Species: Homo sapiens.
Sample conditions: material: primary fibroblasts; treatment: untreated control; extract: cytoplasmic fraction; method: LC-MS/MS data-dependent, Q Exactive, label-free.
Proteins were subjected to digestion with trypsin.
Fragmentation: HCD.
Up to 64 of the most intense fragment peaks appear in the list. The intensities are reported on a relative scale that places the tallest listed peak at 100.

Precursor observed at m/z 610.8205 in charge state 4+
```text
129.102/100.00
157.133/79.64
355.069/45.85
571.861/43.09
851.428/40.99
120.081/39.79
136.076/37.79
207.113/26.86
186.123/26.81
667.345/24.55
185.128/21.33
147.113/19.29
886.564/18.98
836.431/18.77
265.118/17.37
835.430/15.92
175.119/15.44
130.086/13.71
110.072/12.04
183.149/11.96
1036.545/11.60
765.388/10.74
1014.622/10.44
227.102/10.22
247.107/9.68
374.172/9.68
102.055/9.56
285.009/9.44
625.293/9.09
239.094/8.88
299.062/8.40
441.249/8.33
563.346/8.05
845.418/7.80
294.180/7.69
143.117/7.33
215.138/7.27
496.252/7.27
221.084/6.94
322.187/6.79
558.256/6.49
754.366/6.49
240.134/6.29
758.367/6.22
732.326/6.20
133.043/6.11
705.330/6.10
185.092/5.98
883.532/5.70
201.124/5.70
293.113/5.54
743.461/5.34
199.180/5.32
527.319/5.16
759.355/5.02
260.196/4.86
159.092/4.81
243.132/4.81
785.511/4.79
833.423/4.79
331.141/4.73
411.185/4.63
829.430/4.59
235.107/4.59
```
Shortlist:
#1 ALEYAC(+57.02)GIKAEVVGKPSPEFFK, 90%
Formula: C113H174N26O32S
Monoisotopic mass: 2439.2508 Da
Precursor mass error: +0.8 ppm
Matched intensity: 51%
Bond coverage: 7 of 21
Protein: Phospholysine phosphohistidine inorganic pyrophosphate phosphatase (LHPP, Q9H008)
Location: 175-196
Protein's organism: Homo sapiens
Precursor neutral mass: 2439.253 Da
Fragment matches: 129.102 = y1-18; 157.133 = a2; 851.428 = y7; 120.081 = F immonium; 136.076 = Y immonium; 667.345 = y5; 185.128 = b2; 147.113 = y1; 835.430 = b16-17(2+); 130.086 = y1-17; 1036.545 = y9; 765.388 = b21(3+); 374.172 = int. PEF; 102.055 = E immonium; 441.249 = y3; 294.180 = y2; 558.256 = int. PSPEF; 133.043 = C(cam) immonium; 833.423 = y7-18; 331.141 = int. C(+57.02)GI; 411.185 = int. PSPE